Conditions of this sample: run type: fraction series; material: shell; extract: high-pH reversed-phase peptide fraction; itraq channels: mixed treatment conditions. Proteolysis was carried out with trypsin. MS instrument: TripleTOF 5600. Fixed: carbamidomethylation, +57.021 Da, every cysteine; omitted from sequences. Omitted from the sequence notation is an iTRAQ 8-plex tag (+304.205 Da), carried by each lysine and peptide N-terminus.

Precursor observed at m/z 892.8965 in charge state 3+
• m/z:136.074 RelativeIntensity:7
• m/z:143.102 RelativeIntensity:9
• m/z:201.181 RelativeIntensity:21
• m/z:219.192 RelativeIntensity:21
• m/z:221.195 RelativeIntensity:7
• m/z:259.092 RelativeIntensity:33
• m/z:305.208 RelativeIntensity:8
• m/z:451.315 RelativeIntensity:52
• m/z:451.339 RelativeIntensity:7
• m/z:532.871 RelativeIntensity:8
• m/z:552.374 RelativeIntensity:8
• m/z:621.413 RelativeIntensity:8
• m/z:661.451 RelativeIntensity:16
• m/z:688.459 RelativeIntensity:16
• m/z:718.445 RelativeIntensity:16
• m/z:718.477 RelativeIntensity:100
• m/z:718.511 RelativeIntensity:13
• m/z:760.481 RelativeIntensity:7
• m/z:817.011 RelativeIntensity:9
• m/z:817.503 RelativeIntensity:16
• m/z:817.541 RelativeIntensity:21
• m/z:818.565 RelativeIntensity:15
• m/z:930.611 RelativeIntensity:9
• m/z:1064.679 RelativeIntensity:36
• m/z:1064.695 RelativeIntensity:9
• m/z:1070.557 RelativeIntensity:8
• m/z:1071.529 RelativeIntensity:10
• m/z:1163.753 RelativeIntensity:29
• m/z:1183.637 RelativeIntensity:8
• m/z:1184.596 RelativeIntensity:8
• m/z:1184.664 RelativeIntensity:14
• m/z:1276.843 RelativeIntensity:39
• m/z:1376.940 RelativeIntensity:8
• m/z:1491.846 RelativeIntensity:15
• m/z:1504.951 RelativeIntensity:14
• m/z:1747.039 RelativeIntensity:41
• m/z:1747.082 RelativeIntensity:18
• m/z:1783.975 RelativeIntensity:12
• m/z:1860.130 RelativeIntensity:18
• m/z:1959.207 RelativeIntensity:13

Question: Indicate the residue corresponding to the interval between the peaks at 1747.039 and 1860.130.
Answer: gap=113.091; residue=leucine or isoleucine (L/I); residue mass=113.084

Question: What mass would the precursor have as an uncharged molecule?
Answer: The calculation (m/z − 1.00728) × 3 returns 2675.668 Da.

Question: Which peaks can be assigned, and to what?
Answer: 451.315 = y1 +K, 621.413 = y3 +GI, 718.477 = y4 +P, 817.541 = y5 +V, 930.611 = y6 +I, 1064.695 = b4, 1163.753 = b5 +V, 1276.843 = b6 +L, 688.459 = b7^2 +V, 1504.951 = b8 +E, 817.011 = b9^2 +Q, 1747.039 = b10 +N, 1860.130 = b11 +I, 1959.207 = b12 +V

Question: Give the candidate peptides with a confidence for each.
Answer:
1. KIVDVLVEQNIVPGIK	0.99

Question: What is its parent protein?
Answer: Fructose-bisphosphate aldolase (Ahy_A03g016351, A0A445E302), residues 133 to 148 (shared; other genes: 2).

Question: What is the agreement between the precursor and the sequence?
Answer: A theoretical m/z of 892.8979 puts the error at -1.5 ppm.